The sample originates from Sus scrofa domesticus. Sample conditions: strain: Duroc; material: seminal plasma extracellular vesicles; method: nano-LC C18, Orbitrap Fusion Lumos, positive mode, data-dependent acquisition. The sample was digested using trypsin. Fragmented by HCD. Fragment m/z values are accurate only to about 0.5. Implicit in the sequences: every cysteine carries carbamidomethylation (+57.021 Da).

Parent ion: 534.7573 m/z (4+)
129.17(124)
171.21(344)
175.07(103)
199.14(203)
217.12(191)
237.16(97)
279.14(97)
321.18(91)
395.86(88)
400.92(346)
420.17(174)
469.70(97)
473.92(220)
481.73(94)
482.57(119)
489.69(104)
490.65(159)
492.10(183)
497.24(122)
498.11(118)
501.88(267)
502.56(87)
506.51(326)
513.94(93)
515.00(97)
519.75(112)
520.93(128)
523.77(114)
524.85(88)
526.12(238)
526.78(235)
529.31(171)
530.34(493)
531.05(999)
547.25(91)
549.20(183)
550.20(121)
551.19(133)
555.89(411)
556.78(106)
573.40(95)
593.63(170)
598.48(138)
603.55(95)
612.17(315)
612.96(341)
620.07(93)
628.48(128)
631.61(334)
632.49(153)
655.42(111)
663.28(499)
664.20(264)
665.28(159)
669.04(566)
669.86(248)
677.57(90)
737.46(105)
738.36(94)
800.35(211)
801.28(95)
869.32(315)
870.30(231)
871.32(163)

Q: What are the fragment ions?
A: y1 +R (175.07) | y3 +NM (420.17) | y4 +E (549.20) | y5 +N (663.28) | y6 +H (800.35) | y6^2 (400.92) | y8^2 +II (513.94) | y10^2 +ND (628.48) | y15^3 (631.61) | b9^2 (555.89) | b10^2 +I (612.17) | b11^2 +I (669.04) | b12^2 +H (737.46) | a2 (217.12) | y5 iso1 (664.20) | y6 iso1 (801.28)

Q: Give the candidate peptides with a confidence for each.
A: DENKRTHNDIIHNENMR (prob. 99%)